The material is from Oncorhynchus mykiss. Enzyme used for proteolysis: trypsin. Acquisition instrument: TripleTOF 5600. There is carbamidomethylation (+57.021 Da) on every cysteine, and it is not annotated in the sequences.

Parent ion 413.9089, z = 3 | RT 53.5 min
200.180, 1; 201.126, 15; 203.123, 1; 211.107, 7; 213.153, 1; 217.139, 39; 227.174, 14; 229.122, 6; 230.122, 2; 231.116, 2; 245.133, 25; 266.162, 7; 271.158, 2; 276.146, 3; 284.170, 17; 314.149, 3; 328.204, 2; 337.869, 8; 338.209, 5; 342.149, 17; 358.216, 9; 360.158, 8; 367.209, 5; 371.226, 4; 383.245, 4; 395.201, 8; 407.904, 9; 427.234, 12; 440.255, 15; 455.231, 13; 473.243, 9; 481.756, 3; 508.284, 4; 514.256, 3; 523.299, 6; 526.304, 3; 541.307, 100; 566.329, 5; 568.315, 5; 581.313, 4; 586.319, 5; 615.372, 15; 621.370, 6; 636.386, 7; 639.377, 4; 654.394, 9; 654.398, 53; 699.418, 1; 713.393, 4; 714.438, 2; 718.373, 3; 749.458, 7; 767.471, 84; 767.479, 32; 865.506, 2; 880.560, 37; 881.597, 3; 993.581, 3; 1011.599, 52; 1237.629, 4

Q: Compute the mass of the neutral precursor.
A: 1238.705 Da, i.e. (m/z − 1.00728) × 3.

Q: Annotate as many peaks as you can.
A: 284.17 y2 +HK, 383.25 y3 +V, 440.26 y4 +G, 541.31 y5 +T, 271.16 y5^2, 654.39 y6 +I, 767.48 y7 +L, 880.56 y8 +I, 1011.60 y9 +M, 337.87 y9^3, 229.12 b2 +EV, 360.16 b3 +M, 473.24 b4 +I, 586.32 b5 +L, 699.42 b6 +I, 266.16 y2-H2O, 523.30 y5-H2O, 636.39 y6-H2O, 749.46 y7-H2O, 993.58 y9-H2O, 211.11 b2-H2O, 342.15 b3-H2O, 455.23 b4-H2O, 568.32 b5-H2O, 201.13 a2, 407.90 precursor-H2O^3, 203.12 internal VM-CO, 227.17 internal IL, 231.12 internal VM, 245.13 internal MI, 358.22 internal MIL, 371.23 internal ITGV, 395.20 internal TGVH

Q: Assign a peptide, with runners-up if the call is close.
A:
* EVMILITGVHK, very high